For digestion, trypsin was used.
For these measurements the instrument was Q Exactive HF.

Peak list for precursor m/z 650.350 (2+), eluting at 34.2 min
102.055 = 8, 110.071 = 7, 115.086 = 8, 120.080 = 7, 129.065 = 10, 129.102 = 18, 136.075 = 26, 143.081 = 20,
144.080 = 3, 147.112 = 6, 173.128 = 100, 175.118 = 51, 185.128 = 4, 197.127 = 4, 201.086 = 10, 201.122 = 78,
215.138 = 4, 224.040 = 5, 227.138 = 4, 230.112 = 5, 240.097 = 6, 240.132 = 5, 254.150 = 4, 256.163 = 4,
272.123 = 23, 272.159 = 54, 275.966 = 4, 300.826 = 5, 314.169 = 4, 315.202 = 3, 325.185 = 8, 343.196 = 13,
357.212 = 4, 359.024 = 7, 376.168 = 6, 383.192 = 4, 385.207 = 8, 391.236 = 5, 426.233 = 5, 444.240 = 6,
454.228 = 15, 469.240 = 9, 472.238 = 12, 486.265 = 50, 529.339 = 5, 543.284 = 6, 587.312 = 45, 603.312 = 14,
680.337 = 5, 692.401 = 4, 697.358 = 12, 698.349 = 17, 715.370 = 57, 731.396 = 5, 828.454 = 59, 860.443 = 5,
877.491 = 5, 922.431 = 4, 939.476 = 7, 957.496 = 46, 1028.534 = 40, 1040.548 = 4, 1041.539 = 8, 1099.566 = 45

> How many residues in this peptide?
The peptide has 12 residues.

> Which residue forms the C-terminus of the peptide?
Arginine, i.e. R.

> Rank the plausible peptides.
SLAAEIQTPVDR
Match probability: 99%

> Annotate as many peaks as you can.
imm(E) 102.055
AA-CO internal 115.086
AA internal 143.081
a2 173.128
y1 175.118
LA internal 185.128
PV internal 197.127
AE internal 201.086
b2 201.122
QT internal 230.112
b3-H2O 254.150
LAA internal 256.163
AAE internal 272.123
b3 272.159
AEI internal 314.169
a4 315.202
b4-H2O 325.185
b4 343.196
LAAE internal 385.207
QTPV internal 426.233
a5 444.240
b5-H2O 454.228
y4-NH3 469.240
b5 472.238
y4 486.265
y5 587.312
y6-H2O 697.358
y6-NH3 698.349
y6 715.370
y7 828.454
y8-H2O 939.476
y8 957.496
y9 1028.534
y10 1099.566

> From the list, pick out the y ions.
y1, y4, y5, y6, y7, y8, y9 and y10.

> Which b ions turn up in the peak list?
b2, b3, b4 and b5.

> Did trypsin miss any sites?
Zero missed sites.

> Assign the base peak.
m/z 173.128 is identified as a2, representing the first 2 residues (SL), charge 1+, minus CO.